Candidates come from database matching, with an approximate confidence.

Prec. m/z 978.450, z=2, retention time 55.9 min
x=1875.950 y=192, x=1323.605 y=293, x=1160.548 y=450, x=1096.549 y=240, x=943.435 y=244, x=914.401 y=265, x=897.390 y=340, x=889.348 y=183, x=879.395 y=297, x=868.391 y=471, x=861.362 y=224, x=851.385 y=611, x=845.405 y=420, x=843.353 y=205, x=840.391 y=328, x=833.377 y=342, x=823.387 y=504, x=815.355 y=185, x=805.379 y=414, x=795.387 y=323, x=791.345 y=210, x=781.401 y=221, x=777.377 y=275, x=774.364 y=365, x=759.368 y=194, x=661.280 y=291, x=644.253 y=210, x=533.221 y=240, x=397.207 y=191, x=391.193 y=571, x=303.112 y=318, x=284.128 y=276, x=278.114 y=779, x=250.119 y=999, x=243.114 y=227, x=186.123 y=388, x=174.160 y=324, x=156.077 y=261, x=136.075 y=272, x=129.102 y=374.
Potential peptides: {"NYINQYSEVAIQMVM(+15.99)H": "98%"}
Modifications: oxidation on M15 | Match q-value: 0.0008 | Peptide ends: one end was not made by the enzyme | Stretches of unproven order: N1-Y2, N4-Q5, S7-V9, M13-V14
Fragment ions:
x=1875.950 y=192 <?>, x=1323.605 y=293 <y11>, x=1160.548 y=450 <y10>, x=1096.549 y=240 <y10-CH4SO>, x=943.435 y=244 <?>, x=914.401 y=265 <?>, x=897.390 y=340 <?>, x=889.348 y=183 <?>, x=879.395 y=297 <?>, x=868.391 y=471 <?>, x=861.362 y=224 <?>, x=851.385 y=611 <?>, x=845.405 y=420 <y7>, x=843.353 y=205 <?>, x=840.391 y=328 <?>, x=833.377 y=342 <?>, x=823.387 y=504 <?>, x=815.355 y=185 <?>, x=805.379 y=414 <?>, x=795.387 y=323 <?>, x=791.345 y=210 <?>, x=781.401 y=221 <y7-CH4SO>, x=777.377 y=275 <?>, x=774.364 y=365 <y6>, x=759.368 y=194 <?>, x=661.280 y=291 <y5>, x=644.253 y=210 <y5-NH3>, x=533.221 y=240 <y4>, x=397.207 y=191 <?>, x=391.193 y=571 <b3>, x=303.112 y=318 <y2>, x=284.128 y=276 <?>, x=278.114 y=779 <b2>, x=250.119 y=999 <a2>, x=243.114 y=227 <?>, x=186.123 y=388 <?>, x=174.160 y=324 <?>, x=156.077 y=261 <y1>, x=136.075 y=272 <immonium Y>, x=129.102 y=374 <?>.

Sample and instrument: Proteins were digested with trypsin.